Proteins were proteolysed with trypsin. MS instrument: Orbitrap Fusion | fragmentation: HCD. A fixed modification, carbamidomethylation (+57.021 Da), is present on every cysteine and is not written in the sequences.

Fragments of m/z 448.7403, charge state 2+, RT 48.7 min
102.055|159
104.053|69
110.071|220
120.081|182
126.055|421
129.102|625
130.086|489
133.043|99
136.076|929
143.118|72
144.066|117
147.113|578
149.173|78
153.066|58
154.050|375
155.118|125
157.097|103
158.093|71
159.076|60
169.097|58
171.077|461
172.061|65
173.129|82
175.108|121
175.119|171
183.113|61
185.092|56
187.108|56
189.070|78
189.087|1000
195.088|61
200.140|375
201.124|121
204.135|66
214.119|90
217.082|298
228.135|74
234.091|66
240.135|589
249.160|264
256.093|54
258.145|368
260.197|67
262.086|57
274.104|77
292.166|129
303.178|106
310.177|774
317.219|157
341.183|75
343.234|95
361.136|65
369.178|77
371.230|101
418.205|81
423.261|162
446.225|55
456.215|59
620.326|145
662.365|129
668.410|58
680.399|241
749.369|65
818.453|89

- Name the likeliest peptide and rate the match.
  SEGSLIYK
Certainty: 0.99
Runners-up: none

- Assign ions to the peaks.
  y1 = 147.113 | y2 = 310.177 | y3 = 423.261 | y6 = 680.399 | b2 = 217.082 | b3 = 274.104 | b4 = 361.136 | y1-18 = 129.102 | y1-17 = 130.086 | y2-18 = 292.166 | b3-18 = 256.093 | b5-18 = 456.215 | a2 = 189.087 | internal-GSL-18 = 240.135 | internal-GSL = 258.145 | internal-GSLI = 371.230 | Imm-E = 102.055 | Imm-Y = 136.076

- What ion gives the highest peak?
  m/z 189.087 represents a2, namely the first 2 residues (SE), charge 1+, minus CO.

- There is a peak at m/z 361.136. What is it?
  The peak at m/z 361.136 belongs to b4, i.e. the first 4 residues (SEGS), charge 1+.

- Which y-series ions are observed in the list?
  y1, y2, y3 and y6.

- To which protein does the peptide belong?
  FAD:protein FMN transferase (HMPREF0397_1843, D5RF58), residues 75 to 82.